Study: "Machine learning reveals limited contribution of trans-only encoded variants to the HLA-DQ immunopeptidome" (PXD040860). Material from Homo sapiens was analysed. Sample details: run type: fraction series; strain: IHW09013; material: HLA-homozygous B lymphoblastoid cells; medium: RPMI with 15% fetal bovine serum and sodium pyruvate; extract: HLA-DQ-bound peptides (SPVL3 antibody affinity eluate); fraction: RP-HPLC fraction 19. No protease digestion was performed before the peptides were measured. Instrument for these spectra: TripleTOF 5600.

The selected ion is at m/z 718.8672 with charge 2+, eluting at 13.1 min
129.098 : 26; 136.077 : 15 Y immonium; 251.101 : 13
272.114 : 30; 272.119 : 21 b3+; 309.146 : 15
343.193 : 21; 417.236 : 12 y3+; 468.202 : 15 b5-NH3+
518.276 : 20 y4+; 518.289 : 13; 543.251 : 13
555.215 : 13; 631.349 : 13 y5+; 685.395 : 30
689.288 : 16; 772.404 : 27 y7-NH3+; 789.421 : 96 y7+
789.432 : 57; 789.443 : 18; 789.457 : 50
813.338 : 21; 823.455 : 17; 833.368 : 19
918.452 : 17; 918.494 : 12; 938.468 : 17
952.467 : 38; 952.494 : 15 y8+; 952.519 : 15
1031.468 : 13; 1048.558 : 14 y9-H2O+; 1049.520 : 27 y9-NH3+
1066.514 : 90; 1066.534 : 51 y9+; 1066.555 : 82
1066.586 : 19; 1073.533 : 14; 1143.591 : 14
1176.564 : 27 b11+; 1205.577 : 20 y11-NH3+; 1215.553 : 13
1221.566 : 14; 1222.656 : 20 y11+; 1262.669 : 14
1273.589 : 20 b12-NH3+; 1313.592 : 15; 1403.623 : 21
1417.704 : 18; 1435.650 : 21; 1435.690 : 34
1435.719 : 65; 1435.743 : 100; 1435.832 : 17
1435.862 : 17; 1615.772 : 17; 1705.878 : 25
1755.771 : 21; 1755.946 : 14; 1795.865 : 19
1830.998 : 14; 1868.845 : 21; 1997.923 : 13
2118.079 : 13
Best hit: VDGVNYASITRNQ 0.99
Theoretical neutral mass: 1435.7056 Da | Precursor mass error: +9.9 ppm | Cleavages seen: 9 of 12 | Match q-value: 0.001 | Protein match: Cathepsin Z (CTSZ, Q9UBR2) | Position in protein: 71-83 | Protein's organism: Homo sapiens | Observed mass: 1435.720 Da